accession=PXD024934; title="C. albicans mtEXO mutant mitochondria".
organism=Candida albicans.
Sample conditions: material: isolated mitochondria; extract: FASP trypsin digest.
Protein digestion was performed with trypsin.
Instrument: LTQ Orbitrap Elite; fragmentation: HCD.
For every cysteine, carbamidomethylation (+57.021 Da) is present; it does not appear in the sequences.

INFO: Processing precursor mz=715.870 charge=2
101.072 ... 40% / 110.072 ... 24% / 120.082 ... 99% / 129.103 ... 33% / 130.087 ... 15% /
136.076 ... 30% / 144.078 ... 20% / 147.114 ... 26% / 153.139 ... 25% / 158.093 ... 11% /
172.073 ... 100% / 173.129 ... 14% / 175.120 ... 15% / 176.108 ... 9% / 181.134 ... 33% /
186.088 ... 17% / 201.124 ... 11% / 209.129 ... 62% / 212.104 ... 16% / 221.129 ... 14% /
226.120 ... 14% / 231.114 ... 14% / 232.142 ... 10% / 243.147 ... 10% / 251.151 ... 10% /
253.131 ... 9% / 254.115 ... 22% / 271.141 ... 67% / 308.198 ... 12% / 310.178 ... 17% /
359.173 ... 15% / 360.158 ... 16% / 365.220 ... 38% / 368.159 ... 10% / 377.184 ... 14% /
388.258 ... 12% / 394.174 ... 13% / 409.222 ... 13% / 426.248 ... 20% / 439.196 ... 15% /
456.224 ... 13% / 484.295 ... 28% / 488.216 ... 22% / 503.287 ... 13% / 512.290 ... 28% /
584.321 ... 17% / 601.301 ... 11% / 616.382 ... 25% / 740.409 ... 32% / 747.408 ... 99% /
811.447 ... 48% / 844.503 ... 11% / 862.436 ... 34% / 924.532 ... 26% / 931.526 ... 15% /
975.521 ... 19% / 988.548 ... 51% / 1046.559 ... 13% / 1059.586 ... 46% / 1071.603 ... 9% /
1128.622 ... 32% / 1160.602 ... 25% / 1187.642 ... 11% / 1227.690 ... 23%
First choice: NGVNAIDPFDQIK (confident, 99%)
Mods: none
Share of listed intensity explained: 46%
Protein: Vacuolar protein sorting-associated protein 1 (VPS1, A0A1D8PN45)
Observed mass: 1429.725 Da
Peak assignments: 101.072 is imm. Q, 120.082 is imm. F, 129.103 is y1-H2O, 130.087 is y1-NH3, 144.078 is a2, 147.114 is y1, 172.073 is b2, 243.147 is a3, 253.131 is b3-H2O, 254.115 is b3-NH3, 271.141 is b3, 360.158 is internal-DPF, 368.159 is b4-NH3, 388.258 is y3, 439.196 is b5-NH3, 456.224 is b5, 488.216 is internal-PFDQ, 503.287 is y4, 601.301 is internal-PFDQI, 747.408 is y6, 862.436 is y7, 975.521 is y8, 1046.559 is y9, 1160.602 is y10